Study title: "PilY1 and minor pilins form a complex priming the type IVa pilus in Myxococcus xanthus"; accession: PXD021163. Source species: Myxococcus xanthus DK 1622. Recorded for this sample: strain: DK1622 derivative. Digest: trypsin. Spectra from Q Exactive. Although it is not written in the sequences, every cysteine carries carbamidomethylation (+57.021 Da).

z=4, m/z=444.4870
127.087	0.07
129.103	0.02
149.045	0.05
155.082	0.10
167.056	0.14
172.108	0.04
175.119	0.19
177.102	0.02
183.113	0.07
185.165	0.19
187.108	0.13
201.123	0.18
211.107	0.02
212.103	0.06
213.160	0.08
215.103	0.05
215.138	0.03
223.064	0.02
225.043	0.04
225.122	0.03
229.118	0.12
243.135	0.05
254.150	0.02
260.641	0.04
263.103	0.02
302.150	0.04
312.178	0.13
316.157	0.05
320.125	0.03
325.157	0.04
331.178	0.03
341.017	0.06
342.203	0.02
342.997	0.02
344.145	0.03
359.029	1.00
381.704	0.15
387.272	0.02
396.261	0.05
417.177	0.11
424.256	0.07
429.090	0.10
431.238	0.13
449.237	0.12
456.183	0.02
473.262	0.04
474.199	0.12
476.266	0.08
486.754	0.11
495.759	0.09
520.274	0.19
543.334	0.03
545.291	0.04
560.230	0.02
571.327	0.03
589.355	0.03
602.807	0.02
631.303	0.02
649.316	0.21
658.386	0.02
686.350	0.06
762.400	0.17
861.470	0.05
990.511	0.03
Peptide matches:
1. VLGPGFDVEVLEAHHR: confident, 99%
Mods: none
Molecular formula: C80H123N23O23
Measured neutral mass: 1773.919 Da
Residues whose order the peaks leave open: V1-L2, G3-G5
Peak labels:
| m/z | ion |
|---|---|
| 127.09 | int. GP-CO |
| 155.08 | int. GP |
| 175.12 | y(1) |
| 185.17 | a(2) |
| 187.11 | int. DV-CO |
| 201.12 | int. VE-CO |
| 211.11 | int. VE-H2O |
| 212.10 | int. GPG |
| 213.16 | b(2) |
| 215.10 | int. DV |
| 215.14 | int. LE-CO |
| 225.12 | y(3)(2+) |
| 229.12 | int. VE |
| 243.14 | int. LE |
| 260.64 | y(4)(2+) |
| 263.10 | int. FD |
| 302.15 | int. PGF |
| 312.18 | y(2) |
| 316.16 | y(5)-H2O(2+) |
| 320.13 | int. GFD |
| 342.20 | int. EVL |
| 344.15 | int. DVE |
| 381.70 | y(6)(2+) |
| 396.26 | a(5) |
| 417.18 | int. PGFD |
| 424.26 | b(5) |
| 431.24 | y(7)(2+) |
| 449.24 | y(3) |
| 486.75 | y(8)-H2O(2+) |
| 495.76 | y(8)(2+) |
| 520.27 | y(4) |
| 545.29 | y(9)(2+) |
| 571.33 | b(6) |
| 602.81 | y(10)(2+) |
| 631.30 | y(5)-H2O |
| 649.32 | y(5) |
| 686.35 | b(7) |
| 762.40 | y(6) |
| 861.47 | y(7) |
| 990.51 | y(8) |